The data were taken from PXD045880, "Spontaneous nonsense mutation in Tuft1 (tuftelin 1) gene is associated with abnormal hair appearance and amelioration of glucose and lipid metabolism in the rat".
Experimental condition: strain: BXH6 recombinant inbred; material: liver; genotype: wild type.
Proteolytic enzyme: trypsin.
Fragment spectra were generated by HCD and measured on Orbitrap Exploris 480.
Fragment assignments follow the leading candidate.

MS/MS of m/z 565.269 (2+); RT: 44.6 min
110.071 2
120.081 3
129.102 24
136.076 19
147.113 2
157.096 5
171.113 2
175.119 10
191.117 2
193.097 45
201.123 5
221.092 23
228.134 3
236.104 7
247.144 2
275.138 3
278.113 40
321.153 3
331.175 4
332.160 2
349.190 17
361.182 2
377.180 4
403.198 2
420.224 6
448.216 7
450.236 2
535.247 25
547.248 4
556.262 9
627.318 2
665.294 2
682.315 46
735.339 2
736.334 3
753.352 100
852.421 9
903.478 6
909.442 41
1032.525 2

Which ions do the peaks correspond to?
y7+ 753.352; b7+ 682.315; a2+ 193.097; y9+ 909.442; b3+ 278.113; y5+ 535.247; internal GV-CO 129.102; b2+ 221.092; immonium Y 136.076; a4+ 349.190; y1+ 175.119; precursor-H2O++ 556.262; y8+ 852.421; b5+ 448.216; a5+ 420.224; internal GV 157.096; b4+ 377.180; immonium F 120.081; internal GVA 228.134; y3+ 361.182; y7-H2O+ 735.339; internal VA 171.113; y6-NH3+ 665.294

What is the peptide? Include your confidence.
{"GYGVAFSSGER": 0.99}